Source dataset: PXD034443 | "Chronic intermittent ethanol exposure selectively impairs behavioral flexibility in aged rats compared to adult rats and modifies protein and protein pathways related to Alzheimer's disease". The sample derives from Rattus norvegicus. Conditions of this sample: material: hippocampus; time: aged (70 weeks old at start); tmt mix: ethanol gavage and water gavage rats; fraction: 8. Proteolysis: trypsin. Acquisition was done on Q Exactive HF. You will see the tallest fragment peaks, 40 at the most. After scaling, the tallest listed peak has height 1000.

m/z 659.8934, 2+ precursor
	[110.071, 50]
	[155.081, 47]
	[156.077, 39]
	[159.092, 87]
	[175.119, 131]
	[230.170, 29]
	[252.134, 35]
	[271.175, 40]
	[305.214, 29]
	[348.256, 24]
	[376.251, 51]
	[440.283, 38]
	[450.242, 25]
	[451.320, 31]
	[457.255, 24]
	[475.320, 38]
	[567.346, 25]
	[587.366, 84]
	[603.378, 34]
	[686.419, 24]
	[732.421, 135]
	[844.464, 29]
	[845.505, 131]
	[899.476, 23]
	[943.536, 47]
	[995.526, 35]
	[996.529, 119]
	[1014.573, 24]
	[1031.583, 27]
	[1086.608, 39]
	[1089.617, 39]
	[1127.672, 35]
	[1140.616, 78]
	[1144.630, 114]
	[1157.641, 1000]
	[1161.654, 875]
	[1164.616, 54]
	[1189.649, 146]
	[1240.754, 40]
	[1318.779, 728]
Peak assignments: 1318.779 p, 732.421 b4, 175.119 y1, 845.505 b5, 159.092 imm. W, 587.366 y4, 376.251 b1, 943.536 y7, 271.175 y2-NH3, 475.320 b2, 603.378 b3, 844.464 y6, 305.214 whole tag, 1031.583 b6, 457.255 y3-NH3, 348.256 a1
Sequence: (tmtpro)-AVQELWLR (prob. 99%)
Calculated monoisotopic mass: 1317.7730 Da
Matched intensity: 36%
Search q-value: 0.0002
Protein match: Enoyl-CoA delta isomerase 1, mitochondrial (Eci1, P23965)
Position in protein: 114-121
Precursor neutral mass: 1317.772 Da
Residues the ladder does not order: none